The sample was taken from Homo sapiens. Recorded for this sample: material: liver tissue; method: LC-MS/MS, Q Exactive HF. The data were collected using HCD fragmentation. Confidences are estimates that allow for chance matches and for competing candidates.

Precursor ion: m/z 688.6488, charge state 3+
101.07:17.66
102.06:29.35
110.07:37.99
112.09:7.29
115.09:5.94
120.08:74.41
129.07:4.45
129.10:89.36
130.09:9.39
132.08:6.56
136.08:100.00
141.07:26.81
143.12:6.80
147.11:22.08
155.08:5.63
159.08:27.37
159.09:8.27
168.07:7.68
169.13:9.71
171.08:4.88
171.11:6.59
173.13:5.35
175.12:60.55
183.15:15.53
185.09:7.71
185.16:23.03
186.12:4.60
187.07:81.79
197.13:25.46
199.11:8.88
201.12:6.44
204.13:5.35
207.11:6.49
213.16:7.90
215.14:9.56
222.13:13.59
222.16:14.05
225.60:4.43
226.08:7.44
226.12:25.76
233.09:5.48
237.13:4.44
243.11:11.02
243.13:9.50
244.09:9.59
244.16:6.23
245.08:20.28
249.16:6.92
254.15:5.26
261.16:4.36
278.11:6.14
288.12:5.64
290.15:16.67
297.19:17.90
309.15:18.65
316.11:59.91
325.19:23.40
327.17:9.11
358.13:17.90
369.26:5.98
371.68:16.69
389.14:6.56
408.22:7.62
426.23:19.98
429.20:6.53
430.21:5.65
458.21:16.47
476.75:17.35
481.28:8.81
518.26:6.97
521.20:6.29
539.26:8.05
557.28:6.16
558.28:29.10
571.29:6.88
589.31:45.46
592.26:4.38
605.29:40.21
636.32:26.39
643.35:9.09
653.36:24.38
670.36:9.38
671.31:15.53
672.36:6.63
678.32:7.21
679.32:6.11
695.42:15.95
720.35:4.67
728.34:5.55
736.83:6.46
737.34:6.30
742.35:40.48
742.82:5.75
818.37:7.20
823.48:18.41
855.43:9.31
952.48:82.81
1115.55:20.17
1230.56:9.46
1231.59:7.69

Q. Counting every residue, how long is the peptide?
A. Residues: 17.

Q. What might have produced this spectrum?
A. ADELYNQDYPIHSVEDR
Certainty: 0.99

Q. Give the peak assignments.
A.
136.08  immonium Y
952.48  y8
187.07  b2
175.12  y1
316.11  b3
742.35  y6
605.29  y5
110.07  immonium H
102.06  immonium E
558.28  y9++
159.08  a2
245.08  int DE
1115.55  y9
358.13  int NQD
101.07  immonium Q
476.75  y8++
371.68  y6++
290.15  y2
671.31  y11-NH3++
243.11  int NQ
244.09  int QD
215.14  int EL-CO
243.13  int EL
1230.56  y10
855.43  y7
112.09  immonium R-NH3
818.37  y13++
518.26  y4
429.20  b4
521.20  int YNQD
278.11  int YN
288.12  a3
592.26  b5

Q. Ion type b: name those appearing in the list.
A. b2, b3, b4 and b5.

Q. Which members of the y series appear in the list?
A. y1, y2, y4, y5, y6, y7, y8, y9, y10 and y13.

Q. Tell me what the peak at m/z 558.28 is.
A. m/z: 558.28 | Ion: y9++ | Description: the last 9 residues (YPIHSVEDR), charge 2+

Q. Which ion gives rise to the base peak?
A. m/z 136.08 represents immonium Y, namely the immonium ion of tyrosine.